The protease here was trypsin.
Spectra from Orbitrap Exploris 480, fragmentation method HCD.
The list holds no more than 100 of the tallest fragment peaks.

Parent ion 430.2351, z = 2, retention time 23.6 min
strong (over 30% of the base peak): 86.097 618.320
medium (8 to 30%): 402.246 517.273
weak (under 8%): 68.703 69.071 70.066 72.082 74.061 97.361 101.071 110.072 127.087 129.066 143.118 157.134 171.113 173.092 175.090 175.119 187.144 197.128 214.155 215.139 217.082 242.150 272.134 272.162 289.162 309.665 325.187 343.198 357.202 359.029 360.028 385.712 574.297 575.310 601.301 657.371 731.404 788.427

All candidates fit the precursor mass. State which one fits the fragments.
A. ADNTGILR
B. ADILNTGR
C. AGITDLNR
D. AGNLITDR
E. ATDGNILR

Best fit: C
Counting the matched b and y ions gives 2 for A, 2 for B, 11 for C, 4 for D and 3 for E.

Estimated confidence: secure
Assignments:
- immonium T, 74.06
- immonium L/I, 86.10
- a2, 101.07
- b2, 129.07
- int. GI-CO, 143.12
- int. GI, 171.11
- y1, 175.12
- int. IT-CO, 187.14
- int. IT-H2O, 197.13
- a3, 214.16
- int. IT, 215.14
- int. TD, 217.08
- b3, 242.15
- y2-NH3, 272.13
- int. GIT, 272.16
- y2, 289.16
- y5++, 309.67
- b4-H2O, 325.19
- b4, 343.20
- y6-H2O++, 357.20
- y7-H2O++, 385.71
- y3, 402.25
- y4, 517.27
- y5, 618.32
- y6, 731.40
- y7, 788.43